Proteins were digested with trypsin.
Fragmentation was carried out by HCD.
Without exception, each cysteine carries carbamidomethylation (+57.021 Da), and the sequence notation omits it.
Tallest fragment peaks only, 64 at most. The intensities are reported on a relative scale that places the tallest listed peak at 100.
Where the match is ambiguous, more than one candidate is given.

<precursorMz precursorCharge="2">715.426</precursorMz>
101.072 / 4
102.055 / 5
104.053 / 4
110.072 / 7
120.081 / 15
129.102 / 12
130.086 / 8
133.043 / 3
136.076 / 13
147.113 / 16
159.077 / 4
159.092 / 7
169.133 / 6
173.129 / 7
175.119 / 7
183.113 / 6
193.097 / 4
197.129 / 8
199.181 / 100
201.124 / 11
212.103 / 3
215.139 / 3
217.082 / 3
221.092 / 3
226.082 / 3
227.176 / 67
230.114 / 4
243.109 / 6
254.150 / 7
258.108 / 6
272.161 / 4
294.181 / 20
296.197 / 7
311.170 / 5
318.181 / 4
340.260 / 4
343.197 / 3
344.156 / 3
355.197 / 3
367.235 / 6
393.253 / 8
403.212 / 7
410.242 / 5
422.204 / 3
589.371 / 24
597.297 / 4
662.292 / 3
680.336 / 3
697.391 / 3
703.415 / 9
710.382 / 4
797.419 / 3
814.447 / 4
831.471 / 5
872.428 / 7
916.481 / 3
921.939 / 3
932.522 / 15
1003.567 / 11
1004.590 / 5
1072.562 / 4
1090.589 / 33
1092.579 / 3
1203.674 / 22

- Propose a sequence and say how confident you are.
  1. IIISATQNPVVFK, 99%

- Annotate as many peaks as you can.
  immonium Q	101.072
immonium F	120.081
y1-H2O	129.102
y1-NH3	130.086
y1	147.113
internal SA	159.077
internal PV-CO	169.133
internal IS-CO	173.129
internal IS-H2O	183.113
internal PV	197.129
a2	199.181
internal IS	201.124
internal NP	212.103
b2	227.176
internal TQ	230.114
internal QN	243.109
internal ISA-H2O	254.150
internal ISA	272.161
y2	294.181
internal PVV	296.197
internal NPV	311.170
b3	340.260
internal TQN	344.156
y3	393.253
internal NPVV	410.242
y5	589.371
y6	703.415
y7-NH3	814.447
y7	831.471
y8	932.522
y9	1003.567
y10	1090.589
y11	1203.674